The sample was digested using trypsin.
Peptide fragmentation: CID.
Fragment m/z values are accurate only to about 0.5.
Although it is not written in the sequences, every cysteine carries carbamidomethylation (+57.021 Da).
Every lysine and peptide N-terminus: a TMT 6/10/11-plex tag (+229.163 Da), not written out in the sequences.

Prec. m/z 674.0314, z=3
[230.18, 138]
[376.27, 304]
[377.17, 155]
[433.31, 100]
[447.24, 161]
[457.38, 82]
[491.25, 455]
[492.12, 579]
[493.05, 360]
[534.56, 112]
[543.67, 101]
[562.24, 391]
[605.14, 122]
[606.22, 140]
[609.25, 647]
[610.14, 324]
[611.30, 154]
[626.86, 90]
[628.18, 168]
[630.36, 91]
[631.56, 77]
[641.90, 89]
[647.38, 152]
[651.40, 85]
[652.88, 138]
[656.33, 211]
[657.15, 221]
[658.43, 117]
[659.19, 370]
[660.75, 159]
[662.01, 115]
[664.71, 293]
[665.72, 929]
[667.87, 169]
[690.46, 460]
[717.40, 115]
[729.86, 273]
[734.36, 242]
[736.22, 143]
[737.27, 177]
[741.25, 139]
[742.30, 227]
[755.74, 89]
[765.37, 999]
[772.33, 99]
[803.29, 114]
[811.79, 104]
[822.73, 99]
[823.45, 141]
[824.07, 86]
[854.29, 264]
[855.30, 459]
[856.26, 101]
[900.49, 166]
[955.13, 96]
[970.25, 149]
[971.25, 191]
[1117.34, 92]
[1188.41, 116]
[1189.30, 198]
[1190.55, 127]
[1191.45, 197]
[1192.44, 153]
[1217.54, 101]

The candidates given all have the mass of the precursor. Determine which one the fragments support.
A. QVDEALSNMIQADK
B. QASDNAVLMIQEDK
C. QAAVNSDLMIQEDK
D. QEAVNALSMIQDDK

Selected: A, QVDEALSNMIQADK. Looking at matched b and y ions, we get 9 for A, 3 for B, 3 for C and 6 for D.

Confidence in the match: firm, 99%
Matched peaks:
765.37,b12++
665.72,b10++
609.25,b9++
690.46,y4
491.25,y2
562.24,y3
376.27,y1
729.86,b11++
660.75,y10++
803.29,y5
543.67,b8++
1217.54,b9
772.33,b5
457.38,b2